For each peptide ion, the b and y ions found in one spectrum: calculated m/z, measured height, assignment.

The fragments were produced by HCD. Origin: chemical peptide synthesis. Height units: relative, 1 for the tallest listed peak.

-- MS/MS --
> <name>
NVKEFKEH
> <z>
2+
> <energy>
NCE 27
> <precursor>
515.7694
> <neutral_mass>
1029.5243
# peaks
156.077 | 0.67 y1
214.119 | 0.28 b2
285.119 | 0.20 y2
342.214 | 0.08 b3
409.214 | 0.81 y6 2+
458.748 | 0.28 y7 2+
471.256 | 0.16 b4
560.283 | 0.16 y4
618.325 | 0.07 b5
689.325 | 0.57 y5
817.420 | 1.00 y6
875.462 | 0.19 b7

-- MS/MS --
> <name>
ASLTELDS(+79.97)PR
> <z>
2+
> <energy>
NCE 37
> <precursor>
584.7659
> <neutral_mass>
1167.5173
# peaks
159.076 | 0.10 b2
175.119 | 0.21 y1
272.172 | 1.00 y2
373.208 | 0.03 b4
439.170 | 0.08 y3
554.197 | 0.06 y4
667.281 | 0.19 y5
796.324 | 0.10 y6
897.371 | 0.21 y7

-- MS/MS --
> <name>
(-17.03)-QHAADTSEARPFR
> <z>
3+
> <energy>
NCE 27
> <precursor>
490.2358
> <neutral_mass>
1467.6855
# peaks
175.119 | 0.02 y1
249.098 | 0.51 b2
320.135 | 0.21 b3
323.693 | 0.23 y5 2+
391.172 | 0.07 b4
419.240 | 0.02 y3
431.730 | 0.03 y7 2+
482.254 | 0.29 y8 2+
506.199 | 0.07 b5
525.734 | 0.01 b10 2+
539.767 | 0.29 y9 2+
575.286 | 0.59 y10 2+
607.247 | 0.01 b6
610.805 | 1.00 y11 2+
823.322 | 0.02 b8

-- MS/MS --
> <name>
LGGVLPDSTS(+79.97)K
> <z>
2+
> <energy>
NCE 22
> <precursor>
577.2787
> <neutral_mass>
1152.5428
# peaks
147.113 | 0.10 y1
171.113 | 0.07 b2
228.134 | 0.11 b3
327.203 | 0.43 b4
414.181 | 0.06 y7 2+
440.287 | 0.27 b5
492.226 | 0.06 y9 2+
502.191 | 0.02 y4
520.737 | 0.04 y10 2+
714.271 | 1.00 y6
739.398 | 0.04 b8
827.355 | 0.57 y7
926.423 | 0.04 y8
983.445 | 0.10 y9
1007.445 | 0.04 b10
1040.466 | 0.16 y10

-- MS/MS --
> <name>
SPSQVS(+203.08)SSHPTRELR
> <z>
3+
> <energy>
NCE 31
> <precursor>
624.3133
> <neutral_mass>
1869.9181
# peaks
175.119 | 0.15 y1
185.092 | 0.43 b2
288.203 | 0.44 y2
400.183 | 0.15 b4
499.251 | 0.14 b5
541.789 | 0.17 y9 2+
686.844 | 0.33 y10 2+
736.379 | 0.35 y11 2+
800.408 | 0.35 y12 2+
843.924 | 1.00 y13 2+

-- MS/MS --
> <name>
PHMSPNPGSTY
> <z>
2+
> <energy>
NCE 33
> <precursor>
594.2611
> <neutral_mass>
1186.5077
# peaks
182.081 | 0.37 y1
235.119 | 0.47 b2
283.129 | 0.40 y2
332.647 | 0.08 b6 2+
366.159 | 0.12 b3
370.161 | 0.03 y3
381.174 | 0.05 b7 2+
409.684 | 0.13 b8 2+
453.191 | 0.31 b4
524.235 | 0.51 y5
550.244 | 0.04 b5
664.287 | 1.00 b6
735.331 | 0.02 y7
761.340 | 0.01 b7
818.361 | 0.20 b8
905.393 | 0.18 b9
1006.441 | 0.06 b10

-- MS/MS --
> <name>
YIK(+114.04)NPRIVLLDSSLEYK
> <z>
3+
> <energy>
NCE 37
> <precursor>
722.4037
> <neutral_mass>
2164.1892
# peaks
147.113 | 0.77 y1
277.155 | 0.20 b2
310.176 | 1.00 y2
421.201 | 0.31 y7 2+
439.219 | 0.19 y3
519.293 | 0.15 b3
549.825 | 0.07 b8 2+
552.303 | 0.09 y4
639.335 | 0.07 y5
726.367 | 0.27 y6
766.938 | 0.17 y13 2+
823.959 | 0.15 y14 2+
841.394 | 0.28 y7
886.489 | 0.10 b6
945.028 | 0.32 y15 2+
954.478 | 0.17 y8
1067.562 | 0.15 y9
1098.642 | 0.08 b8
1211.726 | 0.08 b9

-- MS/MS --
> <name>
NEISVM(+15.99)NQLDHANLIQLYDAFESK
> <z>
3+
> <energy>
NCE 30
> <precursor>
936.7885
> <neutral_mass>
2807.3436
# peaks
234.145 | 0.22 y2
244.093 | 1.00 b2
357.177 | 0.44 b3
363.187 | 0.10 y3
510.256 | 0.15 y4
581.293 | 0.25 y5
696.320 | 0.19 y6
798.378 | 0.04 b14 2+
859.383 | 0.33 y7
972.467 | 0.24 y8
1060.026 | 0.05 y18 2+
1100.526 | 0.25 y9
1133.544 | 0.16 y19 2+
1183.078 | 0.04 y20 2+
1213.610 | 0.13 y10
1226.594 | 0.27 y21 2+
1283.136 | 0.14 y22 2+
1440.737 | 0.03 y12

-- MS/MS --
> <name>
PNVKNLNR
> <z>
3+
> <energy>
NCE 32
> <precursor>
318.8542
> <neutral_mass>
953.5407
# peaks
175.119 | 0.43 y1
212.103 | 0.63 b2
289.162 | 0.49 y2
311.171 | 0.12 b3
322.696 | 0.15 y5 2+
372.230 | 0.02 y6 2+
402.246 | 0.69 y3
429.251 | 0.02 y7 2+
516.289 | 1.00 y4
553.309 | 0.01 b5
644.384 | 0.74 y5
743.452 | 0.05 y6

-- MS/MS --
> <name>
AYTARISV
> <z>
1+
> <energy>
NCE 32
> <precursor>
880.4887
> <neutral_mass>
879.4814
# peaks
235.108 | 0.14 b2
336.155 | 0.56 b3
407.193 | 0.14 b4
474.303 | 0.08 y4
545.341 | 0.14 y5
563.294 | 1.00 b5
676.378 | 0.22 b6
763.410 | 0.36 b7